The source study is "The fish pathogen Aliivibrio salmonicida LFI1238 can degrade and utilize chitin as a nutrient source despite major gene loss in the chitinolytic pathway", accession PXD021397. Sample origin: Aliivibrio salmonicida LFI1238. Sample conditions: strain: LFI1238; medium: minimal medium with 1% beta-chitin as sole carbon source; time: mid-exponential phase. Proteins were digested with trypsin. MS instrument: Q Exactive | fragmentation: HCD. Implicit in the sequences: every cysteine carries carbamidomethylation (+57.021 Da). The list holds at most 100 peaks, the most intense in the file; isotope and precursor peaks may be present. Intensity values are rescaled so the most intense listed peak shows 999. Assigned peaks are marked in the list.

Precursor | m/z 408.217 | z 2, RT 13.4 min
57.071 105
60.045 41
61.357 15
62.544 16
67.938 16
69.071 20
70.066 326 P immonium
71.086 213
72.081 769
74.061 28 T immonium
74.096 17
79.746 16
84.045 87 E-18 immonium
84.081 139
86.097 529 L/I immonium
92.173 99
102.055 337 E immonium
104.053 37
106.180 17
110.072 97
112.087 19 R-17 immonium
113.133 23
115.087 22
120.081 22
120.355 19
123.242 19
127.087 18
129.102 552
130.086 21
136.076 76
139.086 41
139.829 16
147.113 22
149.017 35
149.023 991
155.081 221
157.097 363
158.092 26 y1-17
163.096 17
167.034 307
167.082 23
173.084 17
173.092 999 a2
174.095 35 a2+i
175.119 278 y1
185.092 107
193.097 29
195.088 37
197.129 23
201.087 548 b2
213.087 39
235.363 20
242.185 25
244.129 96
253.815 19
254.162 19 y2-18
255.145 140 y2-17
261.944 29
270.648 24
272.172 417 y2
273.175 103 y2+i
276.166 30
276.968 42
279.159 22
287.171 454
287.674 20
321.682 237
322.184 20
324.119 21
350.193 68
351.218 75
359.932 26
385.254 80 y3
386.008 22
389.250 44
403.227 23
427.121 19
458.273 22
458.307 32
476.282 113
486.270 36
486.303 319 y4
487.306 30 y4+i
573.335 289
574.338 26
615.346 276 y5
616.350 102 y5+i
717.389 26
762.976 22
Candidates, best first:
- AEETIPR | 99%
Mods: none; Chemical formula: C34H58N10O13; Calculated mass: 814.4185 Da; Matched intensity: 42%; Backbone bonds with an ion: 5 of 6; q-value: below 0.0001; Protein match: Methionine aminopeptidase (map, B6EK58); Species: Aliivibrio salmonicida
Likely also present: VGSPSITR (2+, m/z 408.73): b2 157.097, b3 244.129, y2 276.166, y3 389.250, y4 476.282, y5 573.335, y7 717.389